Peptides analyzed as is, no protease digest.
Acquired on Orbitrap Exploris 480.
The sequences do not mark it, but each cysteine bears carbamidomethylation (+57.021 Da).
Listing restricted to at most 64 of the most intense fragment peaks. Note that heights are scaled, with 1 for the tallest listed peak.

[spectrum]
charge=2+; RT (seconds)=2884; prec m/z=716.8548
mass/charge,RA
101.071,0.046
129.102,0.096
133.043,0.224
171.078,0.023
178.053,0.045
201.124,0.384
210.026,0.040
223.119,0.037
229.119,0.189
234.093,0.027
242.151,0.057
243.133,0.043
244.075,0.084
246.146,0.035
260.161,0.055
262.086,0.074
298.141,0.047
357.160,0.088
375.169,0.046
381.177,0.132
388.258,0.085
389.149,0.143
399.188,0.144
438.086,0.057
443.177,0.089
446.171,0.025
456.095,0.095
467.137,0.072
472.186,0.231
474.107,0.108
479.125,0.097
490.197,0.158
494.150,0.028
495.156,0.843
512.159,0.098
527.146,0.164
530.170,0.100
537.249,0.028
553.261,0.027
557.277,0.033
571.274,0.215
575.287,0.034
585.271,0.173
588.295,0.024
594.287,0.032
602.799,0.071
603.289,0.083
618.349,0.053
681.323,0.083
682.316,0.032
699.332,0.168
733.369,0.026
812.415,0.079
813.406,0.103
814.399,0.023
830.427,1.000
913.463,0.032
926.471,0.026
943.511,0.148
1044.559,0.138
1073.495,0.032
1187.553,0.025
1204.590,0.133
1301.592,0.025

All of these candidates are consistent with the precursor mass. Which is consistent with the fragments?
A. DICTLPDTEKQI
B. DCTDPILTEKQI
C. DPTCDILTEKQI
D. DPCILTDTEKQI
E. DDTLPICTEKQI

DICTLPDTEKQI, choice A.

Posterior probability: 99%
Assigned peaks:
Q immonium 101.071
C(cam) immonium 133.043
a2 201.124
b2 229.119
internal CT-CO 234.093
y2-H2O 242.151
y2-NH3 243.133
internal CT-H2O 244.075
y2 260.161
internal CT 262.086
internal ICT-H2O 357.160
internal ICT 375.169
y3 388.258
b3 389.149
internal PDTE 443.177
b4-H2O 472.186
b4 490.197
internal PDTEK 571.274
b5-H2O 585.271
y10-NH3++ 594.287
y10++ 602.799
y5 618.349
internal PDTEKQ 699.332
y6 733.369
y7-H2O 812.415
y7-NH3 813.406
y7 830.427
y8 943.511
y9 1044.559
y10-NH3 1187.553
y10 1204.590